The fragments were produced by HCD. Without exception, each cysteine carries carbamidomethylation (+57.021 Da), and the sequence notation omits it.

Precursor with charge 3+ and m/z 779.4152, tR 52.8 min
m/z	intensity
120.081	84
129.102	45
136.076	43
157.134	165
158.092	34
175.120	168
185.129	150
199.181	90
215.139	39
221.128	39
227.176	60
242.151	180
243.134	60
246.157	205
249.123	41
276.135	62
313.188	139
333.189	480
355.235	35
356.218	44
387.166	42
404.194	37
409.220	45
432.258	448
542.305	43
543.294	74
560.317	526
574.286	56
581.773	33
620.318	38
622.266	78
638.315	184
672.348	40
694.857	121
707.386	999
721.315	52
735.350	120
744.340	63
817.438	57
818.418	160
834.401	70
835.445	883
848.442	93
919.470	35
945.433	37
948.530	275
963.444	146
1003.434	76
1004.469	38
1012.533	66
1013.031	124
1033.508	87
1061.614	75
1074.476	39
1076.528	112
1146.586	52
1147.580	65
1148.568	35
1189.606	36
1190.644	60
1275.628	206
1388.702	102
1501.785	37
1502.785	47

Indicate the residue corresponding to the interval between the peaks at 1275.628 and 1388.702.
The distance between the peaks is 113.074, which fits the residue mass of leucine or isoleucine (L/I), 113.084.

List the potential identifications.
1. ALQPLDHEELELLQFQVSAR | 99%

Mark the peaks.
{"175.120": "y1", "246.157": "y2", "333.189": "y3", "432.258": "y4", "560.317": "y5", "707.386": "y6", "835.445": "y7", "948.530": "y8", "1061.614": "y9", "1012.533": "y17++", "185.129": "b2", "313.188": "b3", "1033.508": "b9", "1146.586": "b10", "1275.628": "b11", "638.315": "b11++", "1388.702": "b12", "694.857": "b12++", "1501.785": "b13", "158.092": "y1-NH3", "542.305": "y5-H2O", "543.294": "y5-NH3", "817.438": "y7-H2O", "818.418": "y7-NH3", "409.220": "y7-H2O++", "157.134": "a2", "199.181": "int. LL-CO", "215.139": "int. EL-CO", "227.176": "int. LL", "242.151": "int. LQ", "243.134": "int. EL", "276.135": "int. QF", "355.235": "int. LLQ", "356.218": "int. LEL", "404.194": "int. QFQ", "721.315": "int. PLDHEE", "120.081": "Imm-F", "1013.031": "y17++ iso1", "1147.580": "b10 iso1", "1502.785": "b13 iso1"}